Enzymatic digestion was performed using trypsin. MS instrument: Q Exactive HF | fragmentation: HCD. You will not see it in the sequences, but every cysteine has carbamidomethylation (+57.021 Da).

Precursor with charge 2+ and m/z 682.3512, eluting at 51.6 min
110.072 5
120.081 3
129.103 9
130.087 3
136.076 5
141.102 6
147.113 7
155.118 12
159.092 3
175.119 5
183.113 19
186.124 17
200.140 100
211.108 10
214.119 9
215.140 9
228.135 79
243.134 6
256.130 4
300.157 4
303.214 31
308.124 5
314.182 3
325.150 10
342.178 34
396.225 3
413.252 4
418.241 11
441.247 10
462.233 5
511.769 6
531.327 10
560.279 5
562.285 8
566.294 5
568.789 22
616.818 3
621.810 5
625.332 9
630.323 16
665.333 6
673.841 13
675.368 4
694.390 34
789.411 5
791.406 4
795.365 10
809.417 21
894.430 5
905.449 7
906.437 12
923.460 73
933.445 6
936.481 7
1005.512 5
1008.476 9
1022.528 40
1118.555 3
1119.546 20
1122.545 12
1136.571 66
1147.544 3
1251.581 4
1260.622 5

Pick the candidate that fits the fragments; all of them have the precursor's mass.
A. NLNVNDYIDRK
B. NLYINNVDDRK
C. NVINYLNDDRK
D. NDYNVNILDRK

Option A, NLNVNDYIDRK. b and y ions matched to peaks: 16 for A, 7 for B, 8 for C and 5 for D.

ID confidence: near certain
Matched peaks: 147.113 -> y1 | 303.214 -> y2 | 418.241 -> y3 | 531.327 -> y4 | 694.390 -> y5 | 809.417 -> y6 | 923.460 -> y7 | 462.233 -> y7(2+) | 1022.528 -> y8 | 511.769 -> y8(2+) | 1136.571 -> y9 | 568.789 -> y9(2+) | 625.332 -> y10(2+) | 228.135 -> b2 | 342.178 -> b3 | 441.247 -> b4 | 129.103 -> y1-H2O | 130.087 -> y1-NH3 | 791.406 -> y6-H2O | 905.449 -> y7-H2O | 906.437 -> y7-NH3 | 1118.555 -> y9-H2O | 1119.546 -> y9-NH3 | 560.279 -> y9-NH3(2+) | 616.818 -> y10-NH3(2+) | 211.108 -> b2-NH3 | 325.150 -> b3-NH3 | 200.140 -> a2 | 314.182 -> a3 | 413.252 -> a4 | 673.841 -> p-NH3(2+) | 186.124 -> NV-CO internal | 214.119 -> NV internal | 136.076 -> immonium Y
Further peaks fit a co-eluting peptide: IEGEFNLSAQEK (2+), giving 243.134 -> b2 | 300.157 -> b3 | 562.285 -> y5 | 675.368 -> y6 | 789.411 -> y7 | 936.481 -> y8 | 1122.545 -> y10 | 1251.581 -> y11